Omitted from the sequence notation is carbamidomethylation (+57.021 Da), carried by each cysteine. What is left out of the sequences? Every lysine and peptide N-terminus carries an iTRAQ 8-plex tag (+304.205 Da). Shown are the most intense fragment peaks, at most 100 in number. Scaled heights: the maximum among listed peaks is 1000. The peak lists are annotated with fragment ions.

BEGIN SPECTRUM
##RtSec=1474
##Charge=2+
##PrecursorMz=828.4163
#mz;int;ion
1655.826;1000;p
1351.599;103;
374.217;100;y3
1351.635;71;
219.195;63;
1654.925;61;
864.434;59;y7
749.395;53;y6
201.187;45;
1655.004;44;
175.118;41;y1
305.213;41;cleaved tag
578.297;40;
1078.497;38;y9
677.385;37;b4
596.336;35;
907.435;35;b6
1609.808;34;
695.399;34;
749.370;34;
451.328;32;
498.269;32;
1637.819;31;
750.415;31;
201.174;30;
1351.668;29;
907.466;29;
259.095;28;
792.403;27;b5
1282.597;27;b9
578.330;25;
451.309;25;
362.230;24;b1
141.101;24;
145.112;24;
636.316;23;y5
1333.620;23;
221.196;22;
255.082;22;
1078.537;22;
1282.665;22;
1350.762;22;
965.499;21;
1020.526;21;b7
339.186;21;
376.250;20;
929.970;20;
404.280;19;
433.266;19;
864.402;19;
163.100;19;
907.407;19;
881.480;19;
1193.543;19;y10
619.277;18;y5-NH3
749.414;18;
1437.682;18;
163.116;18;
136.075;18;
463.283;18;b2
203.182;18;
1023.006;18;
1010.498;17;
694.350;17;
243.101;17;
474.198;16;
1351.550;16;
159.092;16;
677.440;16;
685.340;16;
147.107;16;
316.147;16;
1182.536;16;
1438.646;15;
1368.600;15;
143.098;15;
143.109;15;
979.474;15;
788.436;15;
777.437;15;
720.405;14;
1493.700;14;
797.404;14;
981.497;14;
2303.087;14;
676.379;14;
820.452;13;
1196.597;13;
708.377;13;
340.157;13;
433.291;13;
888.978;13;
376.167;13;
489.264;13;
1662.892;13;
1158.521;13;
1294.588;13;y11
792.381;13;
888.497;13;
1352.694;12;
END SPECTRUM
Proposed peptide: GTDVDDIFDQAR
ID confidence: 99%
Mods: only the fixed ones; Theoretical neutral mass: 1654.8105 Da; Error: +4.5 ppm; Cleavages seen: 9 of 11; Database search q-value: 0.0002; Residues whose order the peaks leave open: F8-D9, Q10-A11

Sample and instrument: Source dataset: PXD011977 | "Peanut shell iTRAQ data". This one is from Arachis hypogaea. Proteolysis was carried out with trypsin. The mass spectrometer used for acquisition was TripleTOF 5600.